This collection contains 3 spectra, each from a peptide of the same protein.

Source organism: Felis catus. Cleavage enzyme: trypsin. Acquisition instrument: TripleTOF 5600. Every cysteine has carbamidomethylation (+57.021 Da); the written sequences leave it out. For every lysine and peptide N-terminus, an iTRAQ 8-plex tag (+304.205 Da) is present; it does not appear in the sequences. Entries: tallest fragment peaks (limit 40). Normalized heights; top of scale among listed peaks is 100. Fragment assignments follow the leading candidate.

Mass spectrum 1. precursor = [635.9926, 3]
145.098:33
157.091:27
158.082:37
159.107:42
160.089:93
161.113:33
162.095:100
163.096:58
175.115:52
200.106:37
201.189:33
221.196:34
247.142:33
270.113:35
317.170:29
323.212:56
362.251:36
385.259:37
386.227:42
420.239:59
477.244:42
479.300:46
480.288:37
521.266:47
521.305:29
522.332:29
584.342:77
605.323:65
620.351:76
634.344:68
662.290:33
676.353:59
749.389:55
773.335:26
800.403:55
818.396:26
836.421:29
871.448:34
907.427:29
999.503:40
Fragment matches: 175.115 = y1 +R, 385.259 = y3 +PL, 584.342 = y5 +AQ, 800.403 = y7 +SE, 871.448 = y8 +A, 999.503 = y9 +Q, 420.239 = b1 +D, 620.351 = b3 +TV, 749.389 = b4 +E, 836.421 = b5 +S, 818.396 = b5-H2O
Putative IDs:
  DTVESAQASEAQPLR (0.99)

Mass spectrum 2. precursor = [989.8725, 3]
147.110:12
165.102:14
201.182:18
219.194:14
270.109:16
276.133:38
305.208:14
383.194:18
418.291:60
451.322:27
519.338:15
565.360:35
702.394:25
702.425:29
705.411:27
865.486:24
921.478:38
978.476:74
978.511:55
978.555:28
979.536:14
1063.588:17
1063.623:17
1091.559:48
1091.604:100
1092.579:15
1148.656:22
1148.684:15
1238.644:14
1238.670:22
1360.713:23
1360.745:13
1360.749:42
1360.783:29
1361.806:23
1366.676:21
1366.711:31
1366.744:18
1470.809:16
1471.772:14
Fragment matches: 451.322 = y1 +K, 565.360 = y2 +N, 702.425 = y3 +H, 865.486 = y4 +Y, 978.555 = y5 +L, 1148.684 = y7 +GL, 1360.749 = y9 +PD, 418.291 = b1 +L, 519.338 = b2 +T, 705.411 = b4 +GE, 921.478 = b6 +TD, 978.511 = b7 +G, 1091.604 = b8 +I, 1238.670 = b9 +F, 1366.711 = b10 +Q, 1470.809 = y10-H2O, 1471.772 = y10-NH3, 270.109 = int(PDG), 276.133 = int(FQ), 383.194 = int(PDGL)
Putative IDs:
  LTGETDGIFQIQPDGLLYHNK (0.99)

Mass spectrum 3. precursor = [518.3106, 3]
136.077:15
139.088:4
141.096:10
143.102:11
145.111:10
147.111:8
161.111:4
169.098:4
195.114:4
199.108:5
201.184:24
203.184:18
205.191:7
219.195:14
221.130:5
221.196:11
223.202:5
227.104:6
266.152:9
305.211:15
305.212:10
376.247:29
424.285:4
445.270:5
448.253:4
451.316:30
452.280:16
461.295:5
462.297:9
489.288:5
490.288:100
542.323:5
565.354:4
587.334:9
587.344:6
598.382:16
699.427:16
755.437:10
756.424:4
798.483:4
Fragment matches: 451.316 = y1 +K, 598.382 = y2 +F, 699.427 = y3 +T, 798.483 = y4 +V, 376.247 = b1 +A, 490.288 = b2 +N, 587.344 = b3 +P, 755.437 = b5 +PA, 462.297 = a2, 169.098 = int(PA), 305.211 = cleaved tag
Putative IDs:
  ANPPAVTFK (0.99)

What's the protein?
Cadherin 17 (CDH17, A0ABI7Z8Y2).

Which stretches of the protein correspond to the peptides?
ANPPAVTFK (81-89), LTGETDGIFQIQPDGLLYHNK (90-110), DTVESAQASEAQPLR (845-859).

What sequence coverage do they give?
Residues covered: 45; residues in the protein: 860; coverage: 5%.